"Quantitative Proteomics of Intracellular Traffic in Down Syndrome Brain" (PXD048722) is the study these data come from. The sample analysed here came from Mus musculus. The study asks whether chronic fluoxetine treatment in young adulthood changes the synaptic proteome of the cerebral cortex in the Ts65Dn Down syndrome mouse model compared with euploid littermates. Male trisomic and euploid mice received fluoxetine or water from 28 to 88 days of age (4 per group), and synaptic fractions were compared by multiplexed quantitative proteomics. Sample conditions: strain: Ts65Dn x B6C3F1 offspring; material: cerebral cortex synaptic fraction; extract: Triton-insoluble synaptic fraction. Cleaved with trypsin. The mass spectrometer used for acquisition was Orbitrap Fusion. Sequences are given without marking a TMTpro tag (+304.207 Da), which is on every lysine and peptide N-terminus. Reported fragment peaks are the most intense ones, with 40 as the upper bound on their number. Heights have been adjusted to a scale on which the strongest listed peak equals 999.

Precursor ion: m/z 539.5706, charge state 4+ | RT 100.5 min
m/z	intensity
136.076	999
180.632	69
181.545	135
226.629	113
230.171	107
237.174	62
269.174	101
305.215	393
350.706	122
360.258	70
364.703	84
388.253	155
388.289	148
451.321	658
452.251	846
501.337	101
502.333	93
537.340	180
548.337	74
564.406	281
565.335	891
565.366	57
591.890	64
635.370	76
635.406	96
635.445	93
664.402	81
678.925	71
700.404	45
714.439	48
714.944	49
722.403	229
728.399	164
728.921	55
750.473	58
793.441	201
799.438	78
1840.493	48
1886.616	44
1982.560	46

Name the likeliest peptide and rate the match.
M(+15.99)IYASSKDAIK 99%

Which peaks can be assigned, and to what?
451.321 (y1), 564.406 (y2), 635.445 (y3), 750.473 (y4), 591.890 (y5^2), 635.406 (y6^2), 678.925 (y7^2), 714.439 (y8^2), 452.251 (b1), 565.335 (b2), 728.399 (b3), 799.438 (b4), 501.337 (b2-CH4SO), 664.402 (b3-CH4SO), 537.340 (a2), 700.404 (a3), 548.337 (int(KD)), 635.370 (int(SKD)), 722.403 (int(SSKD)), 136.076 (Imm-Y), 305.215 (whole tag), 714.944 (y8^2+i)

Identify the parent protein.
Cofilin-1 (Cfl1, P18760), residues 115 to 125; number of other genes with the same peptide: 2.

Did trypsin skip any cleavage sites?
Yes, 1; the enzyme did not cut after K7.

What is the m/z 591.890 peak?
Identity of m/z 591.890: y5^2 - the last 5 residues (KDAIK), charge 2+.

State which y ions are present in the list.
y1, y2, y3, y4, y5, y6, y7 and y8.